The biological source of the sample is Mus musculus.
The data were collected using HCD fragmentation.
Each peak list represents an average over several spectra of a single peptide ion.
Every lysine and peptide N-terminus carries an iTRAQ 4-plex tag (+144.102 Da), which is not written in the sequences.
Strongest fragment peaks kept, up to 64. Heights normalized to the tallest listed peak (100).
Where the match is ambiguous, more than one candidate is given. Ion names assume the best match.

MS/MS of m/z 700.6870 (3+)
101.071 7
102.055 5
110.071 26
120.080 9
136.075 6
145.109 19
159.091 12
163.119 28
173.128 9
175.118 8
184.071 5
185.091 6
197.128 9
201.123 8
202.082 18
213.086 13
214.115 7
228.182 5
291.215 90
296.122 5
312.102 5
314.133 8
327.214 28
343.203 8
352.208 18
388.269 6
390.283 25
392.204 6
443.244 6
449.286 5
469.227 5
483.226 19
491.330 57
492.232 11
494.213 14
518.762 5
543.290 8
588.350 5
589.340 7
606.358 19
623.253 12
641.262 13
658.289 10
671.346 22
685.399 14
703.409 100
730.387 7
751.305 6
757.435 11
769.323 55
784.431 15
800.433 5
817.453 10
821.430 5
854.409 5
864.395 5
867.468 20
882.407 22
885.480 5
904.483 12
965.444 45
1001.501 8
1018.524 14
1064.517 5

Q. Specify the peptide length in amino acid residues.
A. Its length is 16 residues.

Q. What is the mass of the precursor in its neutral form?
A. First m/z − 1.00728, then × 3: 2099.039 Da.

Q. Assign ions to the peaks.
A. 291.215 is y1 +K, 390.283 is y2 +V, 491.330 is y3 +T, 606.358 is y4 +D, 703.409 is y5 +P, 352.208 is y5²⁺, 817.453 is y6 +N, 904.483 is y7 +S, 1018.524 is y8 +N, 641.262 is b4, 769.323 is b5 +Q, 882.407 is b6 +L, 588.350 is y4-H2O, 685.399 is y5-H2O, 343.203 is y5-H2O²⁺, 800.433 is y6-NH3, 1001.501 is y8-NH3, 327.214 is b2-H3PO4, 494.213 is b3-H2O, 543.290 is b4-H3PO4, 623.253 is b4-H2O, 671.346 is b5-H3PO4, 751.305 is b5-H2O, 784.431 is b6-H3PO4, 864.395 is b6-H2O, 885.480 is b7-H3PO4, 965.444 is b7-H2O, 1064.517 is b8-H2O, 854.409 is a6, 173.128 is int(LS-CO), 184.071 is int(NS-H2O), 185.091 is int(PD-CO), 201.123 is int(LS), 202.082 is int(NS), 213.086 is int(PD), 214.115 is int(VN), 296.122 is int(PDT-H2O), 314.133 is int(PDT), 101.071 is imm Q, 102.055 is imm E, 145.109 is cleaved tag

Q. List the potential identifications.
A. S[+79.9663]LSEQLTVNSNPDTVK (fairly confident) or SLS[+79.9663]EQLTVNSNPDTVK (doubtful)

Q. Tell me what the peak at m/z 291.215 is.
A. It is y1 at m/z 291.215: the last residue (K), charge 1+.